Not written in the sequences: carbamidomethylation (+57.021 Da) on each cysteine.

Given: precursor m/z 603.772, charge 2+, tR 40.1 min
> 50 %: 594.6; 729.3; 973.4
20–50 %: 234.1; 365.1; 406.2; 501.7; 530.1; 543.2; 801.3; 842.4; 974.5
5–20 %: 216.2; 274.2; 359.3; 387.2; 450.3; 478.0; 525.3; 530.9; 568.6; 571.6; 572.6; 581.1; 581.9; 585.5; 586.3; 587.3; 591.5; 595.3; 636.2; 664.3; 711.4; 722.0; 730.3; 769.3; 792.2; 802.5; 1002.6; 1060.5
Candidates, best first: {"FGCIWHGDSK": "near certain"}
Calculated monoisotopic mass: 1205.5288 Da
Explained intensity: 79%
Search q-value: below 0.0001
Protein match: Uncharacterized protein (NWMN_2036, A0A0H3K9T3)
Residues: 371-380
Annotation: [(216.2, "y2-H2O"), (234.1, "y2"), (365.1, "b3"), (406.2, "y4"), (450.3, "a4"), (501.7, "y8²⁺"), (525.3, "y5-H2O"), (530.1, "y9²⁺"), (543.2, "y5"), (594.6, "prec-H2O²⁺"), (636.2, "a5"), (664.3, "b5"), (711.4, "y6-H2O"), (729.3, "y6"), (730.3, "y6 M+1"), (801.3, "b6"), (802.5, "b6 M+1"), (842.4, "y7"), (973.4, "b8"), (974.5, "b8 M+1"), (1002.6, "y8"), (1060.5, "b9")]

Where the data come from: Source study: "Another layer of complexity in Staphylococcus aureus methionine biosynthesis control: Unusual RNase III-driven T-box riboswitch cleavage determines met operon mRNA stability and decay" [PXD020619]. organism=Staphylococcus aureus subsp. aureus str. Newman. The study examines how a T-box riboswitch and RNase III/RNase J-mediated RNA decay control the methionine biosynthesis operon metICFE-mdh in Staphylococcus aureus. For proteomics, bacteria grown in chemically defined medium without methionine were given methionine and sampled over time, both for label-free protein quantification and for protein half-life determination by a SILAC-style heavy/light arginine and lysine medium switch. Sample details: strain: Newman; material: cells; medium: chemically defined medium without methionine; treatment: methionine addition after methionine deprivation; dose: 10 mM methionine; time: 240 min after methionine addition; method: Orbitrap Elite, label-free. The digestion used trypsin. Fragmentation was carried out by CID. Low-resolution MS/MS; allow 0.5 m/z on fragment masses.